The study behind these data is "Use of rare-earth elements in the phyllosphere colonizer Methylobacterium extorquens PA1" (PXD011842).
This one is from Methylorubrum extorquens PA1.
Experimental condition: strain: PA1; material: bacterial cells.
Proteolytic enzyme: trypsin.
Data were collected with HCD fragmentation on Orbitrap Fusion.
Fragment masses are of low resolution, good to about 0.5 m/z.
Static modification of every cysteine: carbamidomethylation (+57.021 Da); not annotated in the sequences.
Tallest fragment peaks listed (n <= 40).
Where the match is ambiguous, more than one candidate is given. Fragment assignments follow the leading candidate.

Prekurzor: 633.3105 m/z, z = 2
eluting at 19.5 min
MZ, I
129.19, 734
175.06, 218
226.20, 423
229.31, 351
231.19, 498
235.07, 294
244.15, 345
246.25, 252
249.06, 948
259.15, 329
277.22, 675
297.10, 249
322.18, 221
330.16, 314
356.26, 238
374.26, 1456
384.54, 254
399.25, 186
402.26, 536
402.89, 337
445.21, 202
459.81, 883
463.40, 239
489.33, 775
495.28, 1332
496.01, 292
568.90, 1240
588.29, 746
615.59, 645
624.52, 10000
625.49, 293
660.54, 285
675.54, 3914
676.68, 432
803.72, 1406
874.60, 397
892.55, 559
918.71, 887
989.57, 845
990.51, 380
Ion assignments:
prec-H2O^2 624.52
y(6) 675.54
y(3) 374.26
y(7) 803.72
y(9)^2 495.28
y(10)^2 568.90
a(2) 249.06
y(8) 918.71
y(8)^2 459.81
y(9) 989.57
y(4) 489.33
y(5) 588.29
b(2) 277.22
b(8) 892.55
y(6) 13C 676.68
b(8)-H2O 874.60
y(9) 13C 990.51
y(2)-NH3 229.31
b(2)-H2O 259.15
b(3)-H2O 330.16
b(6)-H2O 660.54
y(2) 246.25
b(4) 463.40
y(3)-H2O 356.26
y(1) 175.06
b(4)-H2O 445.21
Likeliest peptide: EFADKSVDQAR - 0.99
Mods: none | Elemental formula: C53H84N16O20 | Precursor mass error: +1.3 ppm | Bonds covered: 10 of 10 | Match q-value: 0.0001